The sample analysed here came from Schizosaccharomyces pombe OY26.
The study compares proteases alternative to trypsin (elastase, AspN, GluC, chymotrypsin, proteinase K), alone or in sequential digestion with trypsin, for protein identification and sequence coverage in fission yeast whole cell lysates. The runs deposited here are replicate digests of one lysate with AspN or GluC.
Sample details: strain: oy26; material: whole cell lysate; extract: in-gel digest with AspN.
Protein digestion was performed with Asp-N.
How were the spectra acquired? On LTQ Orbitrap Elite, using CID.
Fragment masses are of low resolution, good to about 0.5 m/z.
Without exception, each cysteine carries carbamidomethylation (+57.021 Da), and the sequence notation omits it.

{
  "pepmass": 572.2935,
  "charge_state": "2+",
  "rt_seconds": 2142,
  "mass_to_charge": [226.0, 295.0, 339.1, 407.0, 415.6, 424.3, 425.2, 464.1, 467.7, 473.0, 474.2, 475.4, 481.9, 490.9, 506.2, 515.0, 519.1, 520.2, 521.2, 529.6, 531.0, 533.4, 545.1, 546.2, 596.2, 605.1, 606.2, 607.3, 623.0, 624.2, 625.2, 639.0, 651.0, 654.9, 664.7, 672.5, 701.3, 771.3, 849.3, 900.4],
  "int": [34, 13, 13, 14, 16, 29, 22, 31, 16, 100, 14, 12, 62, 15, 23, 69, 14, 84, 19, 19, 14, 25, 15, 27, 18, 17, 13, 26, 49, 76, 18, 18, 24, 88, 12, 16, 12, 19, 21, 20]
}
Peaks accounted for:
295.0  y2
520.2  y4
771.3  y6
900.4  y7
515.0  y8++
624.2  b5
849.3  b7
481.9  b8++
226.0  b2-H2O
596.2  a5
521.2  y4 13C
625.2  b5 13C
Suggested sequence: DKENHPKLY
Match probability: 99%
Modifications: none | Chemical formula: C51H78N14O16 | Calculated mass: 1142.5720 Da | Backbone bonds with an ion: 6 of 8 | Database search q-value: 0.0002 | Protein match: Phosphatidylethanolamine N-methyltransferase (cho2, O74787) | Location: 169-177 | Organism: Schizosaccharomyces pombe | Neutral mass: 1142.572 Da | Order not fixed by the main ion series: N4-H5, P6-K7